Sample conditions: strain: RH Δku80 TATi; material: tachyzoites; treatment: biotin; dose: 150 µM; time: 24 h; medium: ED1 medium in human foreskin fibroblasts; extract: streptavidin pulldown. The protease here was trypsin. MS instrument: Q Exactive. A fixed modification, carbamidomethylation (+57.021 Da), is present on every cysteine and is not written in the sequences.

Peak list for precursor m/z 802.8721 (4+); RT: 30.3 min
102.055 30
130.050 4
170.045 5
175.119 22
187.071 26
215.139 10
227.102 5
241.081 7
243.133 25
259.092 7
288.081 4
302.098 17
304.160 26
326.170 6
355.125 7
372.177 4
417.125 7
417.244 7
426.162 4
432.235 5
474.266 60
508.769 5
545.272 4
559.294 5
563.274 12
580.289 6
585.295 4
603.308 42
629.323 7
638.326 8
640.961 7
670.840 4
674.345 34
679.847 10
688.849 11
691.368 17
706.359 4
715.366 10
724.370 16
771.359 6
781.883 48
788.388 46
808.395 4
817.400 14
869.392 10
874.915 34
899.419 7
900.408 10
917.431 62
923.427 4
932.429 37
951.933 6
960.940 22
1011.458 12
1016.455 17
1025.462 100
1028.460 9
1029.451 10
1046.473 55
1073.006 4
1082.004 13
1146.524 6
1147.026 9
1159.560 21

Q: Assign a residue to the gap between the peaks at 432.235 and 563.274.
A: That is a gap of 131.039, so it matches methionine (M) (residue mass 131.040).

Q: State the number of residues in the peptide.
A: Peptide length = 29 residues.

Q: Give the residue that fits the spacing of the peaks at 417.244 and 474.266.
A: Gap of 57.022 observed, consistent with residue mass 57.021 for glycine (G).

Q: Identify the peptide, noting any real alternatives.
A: {"RFQMKPEVTGTTADADDGELEENAEGLER": "firm, 99%"}

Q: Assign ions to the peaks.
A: [(102.055, "immonium E"), (175.119, "y1"), (187.071, "internal AD"), (215.139, "internal EL-CO"), (227.102, "internal PE"), (241.081, "internal EE-H2O"), (243.133, "internal EL"), (259.092, "internal EE"), (288.081, "internal DDG"), (302.098, "internal DAD"), (304.160, "y2"), (326.170, "internal PEV"), (372.177, "internal ELE"), (417.125, "internal DADD"), (417.244, "y3"), (432.235, "b3"), (474.266, "y4"), (508.769, "b8 2+"), (545.272, "b15 3+"), (559.294, "b9 2+"), (563.274, "b4"), (585.295, "y5-H2O"), (603.308, "y5"), (629.323, "b11-H2O 2+"), (638.326, "b11 2+"), (640.961, "b18 3+"), (674.345, "y6"), (679.847, "b12-H2O 2+"), (688.849, "b12 2+"), (691.368, "b5"), (715.366, "b13-H2O 2+"), (724.370, "b13 2+"), (771.359, "y7-NH3"), (781.883, "b14 2+"), (788.388, "y7"), (808.395, "b15-H2O 2+"), (817.400, "b15 2+"), (869.392, "b24 3+"), (874.915, "b16 2+"), (899.419, "y8-H2O"), (900.408, "y8-NH3"), (917.431, "y8"), (923.427, "b17-H2O 2+"), (932.429, "b17 2+"), (951.933, "b18-H2O 2+"), (960.940, "b18 2+"), (1016.455, "b19-H2O 2+"), (1025.462, "b19 2+"), (1028.460, "y9-H2O"), (1029.451, "y9-NH3"), (1046.473, "y9"), (1073.006, "b20-H2O 2+"), (1082.004, "b20 2+"), (1146.524, "b21 2+"), (1147.026, "b21 2+ 13C"), (1159.560, "y10")]

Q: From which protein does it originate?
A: Uncharacterized protein (BN1205_014530, A0A0F7UMW0), residues 82 to 110.

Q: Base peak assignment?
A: m/z 1025.462, ion b19 2+, the first 19 residues (RFQMKPEVTGTTADADDGE), charge 2+.

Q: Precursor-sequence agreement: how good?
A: A theoretical m/z of 802.8729 puts the error at -1.0 ppm.

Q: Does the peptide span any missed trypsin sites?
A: 1 missed, following R1.